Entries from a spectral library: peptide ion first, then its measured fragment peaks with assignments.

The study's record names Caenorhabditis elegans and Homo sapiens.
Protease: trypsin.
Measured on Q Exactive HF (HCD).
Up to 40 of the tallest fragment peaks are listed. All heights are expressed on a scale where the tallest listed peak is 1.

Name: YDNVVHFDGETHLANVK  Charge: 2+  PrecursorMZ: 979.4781
136.076 : 0.348 (immonium Y)
147.113 : 0.276 (y1)
175.119 : 0.253
186.123 : 0.313 (internal NV-CO)
214.120 : 0.217 (internal NV)
237.136 : 0.208 (internal VH)
246.181 : 0.133 (y2)
279.097 : 0.321 (b2)
329.146 : 0.172 (internal DNV)
360.225 : 0.294 (y3)
393.140 : 1.000 (b3)
431.262 : 0.381 (y4)
447.189 : 0.191
464.215 : 0.528 (a4)
492.207 : 0.614 (b4)
544.347 : 0.230 (y5)
546.256 : 0.132
591.282 : 0.215 (b5)
681.403 : 0.158 (y6)
684.341 : 0.404 (y12^2)
693.806 : 0.159
700.335 : 0.144
707.811 : 0.299 (b12^2)
708.303 : 0.138
728.334 : 0.256 (b6)
764.346 : 0.144 (b13^2)
800.361 : 0.281
840.424 : 0.190 (y15^2)
856.893 : 0.261 (b15^2)
906.422 : 0.151 (b16^2)
937.423 : 0.142
968.534 : 0.290 (y9)
990.430 : 0.146 (b8)
1083.558 : 0.262 (y10)
1084.505 : 0.132
1122.497 : 0.173
1221.560 : 0.254
1230.616 : 0.414 (y11)
1367.668 : 0.587 (y12)
1466.707 : 0.218
Chance of being right: 99%

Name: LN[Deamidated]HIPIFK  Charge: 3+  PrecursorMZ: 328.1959
70.066 : 0.240 (immonium P)
72.082 : 0.035
84.081 : 0.156 (immonium K-NH3)
86.097 : 1.000 (immonium L/I)
98.985 : 0.181
110.072 : 0.278 (immonium H)
112.112 : 0.047
114.566 : 0.036
120.081 : 0.205 (immonium F)
123.117 : 0.097
129.103 : 0.255 (y1-H2O)
130.086 : 0.173 (y1-NH3)
143.094 : 0.146
147.113 : 0.300 (y1)
156.077 : 0.093
174.992 : 0.056
175.119 : 0.071
183.149 : 0.152 (internal IP-CO)
184.134 : 0.040
190.124 : 0.058
202.108 : 0.102
211.144 : 0.159 (internal IP)
223.156 : 0.038
225.099 : 0.060 (internal N[Deamidated]H-CO)
235.081 : 0.040
236.066 : 0.062
252.662 : 0.094 (y4^2)
253.093 : 0.382 (internal N[Deamidated]H)
276.171 : 0.059 (y2-H2O)
294.181 : 0.338 (y2)
311.207 : 0.073
348.167 : 0.111 (b3-H2O)
366.177 : 0.427 (b3)
403.231 : 0.036
407.267 : 0.053 (y3)
435.245 : 0.036 (y7^2)
463.229 : 0.044 (internal N[Deamidated]HIP)
504.318 : 0.121 (y4)
576.318 : 0.034 (b5)
617.406 : 0.038 (y5)
Chance of being right: 98%

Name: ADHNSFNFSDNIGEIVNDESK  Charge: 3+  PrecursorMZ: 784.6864
169.097 : 0.093
175.119 : 0.133
183.150 : 0.110
185.165 : 0.197 (internal IV-CO)
187.071 : 0.097 (b2)
197.129 : 0.090
200.139 : 0.148 (internal NI-CO)
201.123 : 0.119
207.113 : 0.168 (internal SF-CO)
213.159 : 0.141 (internal IV)
215.139 : 0.173 (internal EI-CO)
228.135 : 0.123 (internal NI)
230.078 : 0.235 (internal DN)
234.146 : 0.231 (y2)
235.107 : 0.127 (internal SF)
243.134 : 0.094 (internal EI)
300.156 : 0.200 (internal IGE)
317.109 : 0.130 (internal SDN)
324.129 : 0.119 (b3)
345.175 : 0.127 (y3-H2O)
363.185 : 0.128 (y3)
438.172 : 0.156 (b4)
478.215 : 0.234 (y4)
525.205 : 0.137 (b5)
592.258 : 0.417 (y5)
654.257 : 0.109 (b6-H2O)
672.268 : 0.110 (b6)
691.327 : 0.517 (y6)
786.315 : 0.330 (b7)
804.410 : 0.311 (y7)
814.426 : 0.135
828.419 : 0.092
933.401 : 0.227
973.458 : 0.101 (y9-NH3)
990.475 : 1.000 (y9)
1056.587 : 0.101
1135.437 : 0.146 (b10)
1232.461 : 0.099 (b11-NH3)
1249.486 : 0.306 (b11)
1250.470 : 0.118
Chance of being right: 99%

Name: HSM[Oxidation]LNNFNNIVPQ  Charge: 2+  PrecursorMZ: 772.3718
110.072 : 0.065 (immonium H)
120.081 : 0.058 (immonium F)
129.103 : 0.039
130.050 : 0.030 (y1-NH3)
130.087 : 0.028
136.076 : 0.042
147.077 : 0.229 (y1)
147.113 : 0.040
169.097 : 0.031
175.119 : 0.037
185.165 : 0.022
197.129 : 0.024 (internal VP)
201.124 : 0.027
214.155 : 0.029
225.100 : 0.021 (b2)
227.103 : 0.061 (y2-NH3)
242.150 : 0.024
244.129 : 1.000 (y2)
274.103 : 0.033
343.200 : 0.031 (y3)
428.211 : 0.021
536.217 : 0.032 (b9-NH3^2)
544.734 : 0.055 (b9^2)
599.258 : 0.025 (b5)
601.277 : 0.028 (b10^2)
696.291 : 0.025
713.306 : 0.041 (b6)
860.365 : 0.030
875.445 : 0.024
974.405 : 0.021
1024.462 : 0.031 (b9-CH4SO)
1088.460 : 0.078 (b9)
1089.487 : 0.030
1109.551 : 0.022
1137.546 : 0.049 (b10-CH4SO)
1173.544 : 0.027 (a10)
1201.546 : 0.049 (b10)
1219.592 : 0.029
1236.617 : 0.059 (b11-CH4SO)
1300.611 : 0.038 (b11)
Chance of being right: 98%